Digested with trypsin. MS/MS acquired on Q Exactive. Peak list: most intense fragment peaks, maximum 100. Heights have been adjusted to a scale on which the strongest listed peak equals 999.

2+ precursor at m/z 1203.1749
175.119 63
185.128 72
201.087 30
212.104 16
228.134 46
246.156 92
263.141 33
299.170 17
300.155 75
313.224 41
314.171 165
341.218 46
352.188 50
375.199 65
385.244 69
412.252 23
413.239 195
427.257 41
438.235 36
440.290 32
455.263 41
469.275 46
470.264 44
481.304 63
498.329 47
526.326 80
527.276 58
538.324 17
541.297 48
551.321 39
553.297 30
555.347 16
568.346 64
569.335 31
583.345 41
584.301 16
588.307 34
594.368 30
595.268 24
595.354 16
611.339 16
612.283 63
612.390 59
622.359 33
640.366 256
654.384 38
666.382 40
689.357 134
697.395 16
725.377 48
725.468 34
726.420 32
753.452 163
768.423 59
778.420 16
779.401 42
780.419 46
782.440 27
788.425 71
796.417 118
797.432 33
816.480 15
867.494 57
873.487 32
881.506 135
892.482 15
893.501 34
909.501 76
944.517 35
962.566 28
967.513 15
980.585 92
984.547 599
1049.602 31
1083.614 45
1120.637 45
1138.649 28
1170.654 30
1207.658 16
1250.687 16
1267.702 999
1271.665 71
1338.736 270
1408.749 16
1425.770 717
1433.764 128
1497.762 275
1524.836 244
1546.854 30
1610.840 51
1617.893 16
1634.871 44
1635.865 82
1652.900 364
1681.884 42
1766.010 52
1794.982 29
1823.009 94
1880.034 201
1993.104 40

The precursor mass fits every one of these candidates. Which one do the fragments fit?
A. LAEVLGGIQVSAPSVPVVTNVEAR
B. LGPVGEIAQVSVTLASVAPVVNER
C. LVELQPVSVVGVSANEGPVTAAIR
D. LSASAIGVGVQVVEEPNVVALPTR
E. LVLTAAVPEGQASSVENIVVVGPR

It's A: LAEVLGGIQVSAPSVPVVTNVEAR. The counts of b and y ions that match are 27 for A, 3 for B, 3 for C, 1 for D and 2 for E.

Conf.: very strong
Fragment assignments: 175.12 = y1, 185.13 = b2, 201.09 = internal AE, 228.13 = internal QV, 246.16 = y2, 299.17 = internal GIQ, 300.16 = internal AEV, 314.17 = b3, 341.22 = internal IQV, 375.20 = y3, 385.24 = a4, 413.24 = b4, 498.33 = a5, 526.33 = b5, 555.35 = a6, 583.35 = b6, 588.31 = y5, 622.36 = b7-H2O, 640.37 = b7, 689.36 = y6, 753.45 = b8, 788.43 = y7, 881.51 = b9, 962.57 = b10-H2O, 967.51 = y9-NH3, 980.59 = b10, 984.55 = y9, 1049.60 = b11-H2O, 1083.61 = y10, 1120.64 = b12-H2O, 1138.65 = b12, 1170.65 = y11, 1267.70 = y12, 1338.74 = y13, 1408.75 = y14-NH3, 1425.77 = y14, 1524.84 = y15, 1634.87 = y16-H2O, 1635.87 = y16-NH3, 1652.90 = y16, 1823.01 = y18, 1880.03 = y19, 1993.10 = y20